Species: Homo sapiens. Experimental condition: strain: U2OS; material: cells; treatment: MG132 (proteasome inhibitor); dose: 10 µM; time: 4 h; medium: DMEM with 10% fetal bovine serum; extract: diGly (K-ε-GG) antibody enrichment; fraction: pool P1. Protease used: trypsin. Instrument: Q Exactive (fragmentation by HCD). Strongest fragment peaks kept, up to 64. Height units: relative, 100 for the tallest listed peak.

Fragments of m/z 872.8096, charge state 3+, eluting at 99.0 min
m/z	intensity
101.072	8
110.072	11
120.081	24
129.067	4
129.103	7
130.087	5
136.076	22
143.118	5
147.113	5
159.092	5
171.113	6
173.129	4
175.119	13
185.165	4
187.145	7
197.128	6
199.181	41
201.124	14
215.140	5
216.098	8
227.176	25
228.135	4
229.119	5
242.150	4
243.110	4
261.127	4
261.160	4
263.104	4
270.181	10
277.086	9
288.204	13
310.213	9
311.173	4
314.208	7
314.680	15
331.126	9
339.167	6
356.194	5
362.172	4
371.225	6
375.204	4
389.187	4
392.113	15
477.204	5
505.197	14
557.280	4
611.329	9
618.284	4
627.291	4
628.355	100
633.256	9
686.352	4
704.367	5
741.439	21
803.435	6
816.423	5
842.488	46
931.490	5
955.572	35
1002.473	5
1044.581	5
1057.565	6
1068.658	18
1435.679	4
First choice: LLSQDFVQIM[+15.9949]EDIILTLPK[+114.0429]NR
Estimated probability: 99%
Next best: none
Mods: oxidation on M10 and a diglycine remnant of ubiquitin on K19; Chemical formula: C116H194N30O36S; Calculated monoisotopic mass: 2615.3993 Da; Bond coverage: 13 of 20; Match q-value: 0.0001; Source protein: Probable ATP-dependent RNA helicase DDX6 (DDX6, P26196); Position in protein: 251-271; Residues whose order the peaks leave open: Q4-F6, M10-D12, P18-N20
Annotation: 101.072 [Imm-Q], 120.081 [Imm-F], 173.129 [int. LS-CO], 175.119 [y1], 187.145 [int. LT-CO], 197.128 [int. LT-H2O], 199.181 [a2], 201.124 [int. LS], 215.140 [int. LT], 216.098 [int. SQ], 227.176 [b2], 228.135 [int. VQ], 229.119 [int. DI], 242.150 [int. QI], 261.127 [int. IM[+15.9949]], 263.104 [int. DF], 277.086 [int. M[+15.9949]E], 314.208 [b3], 314.680 [y4++], 331.126 [int. SQD], 362.172 [int. DFV], 371.225 [y5++], 375.204 [int. FVQ], 389.187 [int. QIM[+15.9949]], 392.113 [int. M[+15.9949]ED], 505.197 [int. IM[+15.9949]ED], 611.329 [y4-NH3], 628.355 [y4], 686.352 [b6-H2O], 704.367 [b6], 741.439 [y5], 803.435 [b7], 842.488 [y6], 931.490 [b8], 955.572 [y7], 1044.581 [b9], 1068.658 [y8], 1435.679 [b12]